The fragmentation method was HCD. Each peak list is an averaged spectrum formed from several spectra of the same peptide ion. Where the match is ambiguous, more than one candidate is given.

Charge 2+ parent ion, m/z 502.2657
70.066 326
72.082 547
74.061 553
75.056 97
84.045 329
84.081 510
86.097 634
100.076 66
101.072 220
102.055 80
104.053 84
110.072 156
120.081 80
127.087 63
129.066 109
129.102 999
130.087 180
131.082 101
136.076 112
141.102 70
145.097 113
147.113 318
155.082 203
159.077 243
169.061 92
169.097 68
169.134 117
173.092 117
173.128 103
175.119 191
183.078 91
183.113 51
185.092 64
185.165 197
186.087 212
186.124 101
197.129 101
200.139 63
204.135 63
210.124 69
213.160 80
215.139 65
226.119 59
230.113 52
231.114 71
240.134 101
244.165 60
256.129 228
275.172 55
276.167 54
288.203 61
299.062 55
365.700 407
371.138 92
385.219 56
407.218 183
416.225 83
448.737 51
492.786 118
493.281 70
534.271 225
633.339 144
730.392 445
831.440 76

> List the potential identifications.
ATTPVMQQK
Confidence: secure

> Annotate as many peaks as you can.
y1 147.113, y2 275.172, y4 534.271, y5 633.339, y6 730.392, y6^2 365.700, y7 831.440, y7^2 416.225, b2 173.092, y1-18 129.102, y1-17 130.087, y3-18 385.219, y7-18^2 407.218, b2-18 155.082, b3-18 256.129, a2 145.097, immonium P 70.066, immonium V 72.082, immonium T 74.061, immonium Q-17 84.045, immonium K-17 84.081, immonium Q 101.072, immonium M 104.053

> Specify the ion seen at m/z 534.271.
What appears at m/z 534.271 is y4, namely the last 4 residues (MQQK), charge 1+.

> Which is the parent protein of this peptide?
DNA polymerase III subunit tau (dnaX, P06710), residues 480 to 488.

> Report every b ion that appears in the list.
b2.

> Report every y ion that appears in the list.
y1, y2, y4, y5, y6 and y7.